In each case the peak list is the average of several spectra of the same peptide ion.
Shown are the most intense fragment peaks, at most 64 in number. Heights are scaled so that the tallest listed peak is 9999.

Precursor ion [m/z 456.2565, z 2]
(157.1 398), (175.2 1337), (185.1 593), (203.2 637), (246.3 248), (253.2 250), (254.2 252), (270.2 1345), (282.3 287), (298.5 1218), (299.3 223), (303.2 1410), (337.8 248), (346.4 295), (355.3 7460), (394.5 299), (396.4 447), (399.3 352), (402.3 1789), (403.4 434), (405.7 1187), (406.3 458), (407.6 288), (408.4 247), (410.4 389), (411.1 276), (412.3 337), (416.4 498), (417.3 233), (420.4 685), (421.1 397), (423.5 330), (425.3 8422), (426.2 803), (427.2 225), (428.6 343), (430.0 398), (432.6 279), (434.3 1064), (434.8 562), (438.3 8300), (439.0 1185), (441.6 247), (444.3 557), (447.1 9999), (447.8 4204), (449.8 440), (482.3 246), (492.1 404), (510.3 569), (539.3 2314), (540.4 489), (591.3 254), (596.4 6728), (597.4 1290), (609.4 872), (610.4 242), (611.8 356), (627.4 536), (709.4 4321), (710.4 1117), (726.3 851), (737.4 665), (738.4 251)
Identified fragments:
y_2: 303.2
y_3: 402.3
y_4: 539.3
y_4++: 270.2
y_5: 596.4
y_6: 709.4
y_6++: 355.3
y_7++: 405.7
b_2: 203.2
b_5: 510.3
b_6: 609.4
b_7: 737.4
b_2-H2O: 185.1
b_6-H2O: 591.3
a_5: 482.3
y_1 or a_2: 175.2
precursor-H2O++: 447.1
y_3 13C: 403.4
y_4 13C: 540.4
y_5 13C: 597.4
b_6 13C: 610.4
y_6 13C: 710.4
b_7 13C: 738.4
Matches: {"TTLGHVQR": 0.99}
Modifications: none | Cleavages seen: 7 of 7 | From protein: ATP-dependent 6-phosphofructokinase (pfk1, O42938)

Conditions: The sample comes from Schizosaccharomyces pombe. Fragmented by CID. Fragments were measured at unit resolution, so match them within 0.5 m/z.